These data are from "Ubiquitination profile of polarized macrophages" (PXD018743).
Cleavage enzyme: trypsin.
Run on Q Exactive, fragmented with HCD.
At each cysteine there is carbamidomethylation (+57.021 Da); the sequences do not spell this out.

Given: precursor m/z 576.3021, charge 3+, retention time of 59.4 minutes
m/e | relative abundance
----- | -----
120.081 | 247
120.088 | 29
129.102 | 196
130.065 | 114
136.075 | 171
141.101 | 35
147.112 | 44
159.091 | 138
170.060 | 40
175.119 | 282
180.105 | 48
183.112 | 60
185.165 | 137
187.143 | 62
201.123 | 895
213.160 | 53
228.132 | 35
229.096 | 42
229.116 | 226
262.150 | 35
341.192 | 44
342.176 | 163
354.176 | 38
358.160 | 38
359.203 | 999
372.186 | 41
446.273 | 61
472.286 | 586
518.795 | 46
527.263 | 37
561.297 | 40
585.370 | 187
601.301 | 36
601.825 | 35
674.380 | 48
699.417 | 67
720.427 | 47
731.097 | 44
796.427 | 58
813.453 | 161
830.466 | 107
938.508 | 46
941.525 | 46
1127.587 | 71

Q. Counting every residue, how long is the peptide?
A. 13 residues in total.

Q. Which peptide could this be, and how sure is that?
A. {"DLEK(gg)WQNNLLPSR": 0.99}

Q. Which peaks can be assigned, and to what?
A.
y3: 359.203
a2: 201.123
y4: 472.286
y1: 175.119
b2: 229.116
y5: 585.370
y3-NH3: 342.176
y7: 813.453
W immonium: 159.091
y9: 1127.587
y6: 699.417
y7-NH3: 796.427
y3²⁺: 180.105
y3-H2O: 341.192
EK(gg) internal: 372.186
b3: 358.160
EK(gg)-H2O internal: 354.176
y4-NH3²⁺: 228.132
y2: 262.150

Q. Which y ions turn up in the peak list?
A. y1, y2, y3, y4, y5, y6, y7 and y9.